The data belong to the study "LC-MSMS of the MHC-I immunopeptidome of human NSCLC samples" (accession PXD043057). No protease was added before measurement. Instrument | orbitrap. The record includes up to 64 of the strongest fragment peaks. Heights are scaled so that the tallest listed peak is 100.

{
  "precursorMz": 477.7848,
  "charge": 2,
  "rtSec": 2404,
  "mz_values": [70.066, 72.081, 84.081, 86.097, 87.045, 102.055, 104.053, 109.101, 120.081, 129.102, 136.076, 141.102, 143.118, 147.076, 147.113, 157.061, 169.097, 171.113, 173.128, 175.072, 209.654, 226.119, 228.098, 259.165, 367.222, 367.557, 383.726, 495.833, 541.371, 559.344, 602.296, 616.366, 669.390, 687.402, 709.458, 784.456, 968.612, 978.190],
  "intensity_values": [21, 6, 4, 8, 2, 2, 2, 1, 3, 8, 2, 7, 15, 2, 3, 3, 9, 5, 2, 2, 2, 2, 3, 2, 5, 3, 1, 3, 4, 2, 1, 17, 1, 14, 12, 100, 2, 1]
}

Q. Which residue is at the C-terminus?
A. Lysine (K).

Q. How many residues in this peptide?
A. Peptide length = 10 residues.

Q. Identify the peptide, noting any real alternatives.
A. AVPAGPLTTK, probability 99%

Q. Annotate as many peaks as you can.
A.
immonium P: 70.066
immonium V: 72.081
immonium K-NH3: 84.081
immonium L/I: 86.097
y1-H2O: 129.102
internal PA-CO: 141.102
a2: 143.118
y1: 147.113
internal PA: 169.097
b2: 171.113
internal PAG: 226.119
y8-H2O(2+): 383.726
y5: 559.344
y6: 616.366
y7-H2O: 669.390
y7: 687.402
y8: 784.456

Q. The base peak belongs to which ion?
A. You are looking at y8 at m/z 784.456, which corresponds to the last 8 residues (PAGPLTTK), charge 1+.

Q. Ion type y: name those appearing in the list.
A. y1, y5, y6, y7 and y8.

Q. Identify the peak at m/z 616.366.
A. You are looking at y6 at m/z 616.366, which corresponds to the last 6 residues (GPLTTK), charge 1+.

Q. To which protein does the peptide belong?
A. Snurportin-1 (SNUPN, O95149), residues 289 to 298.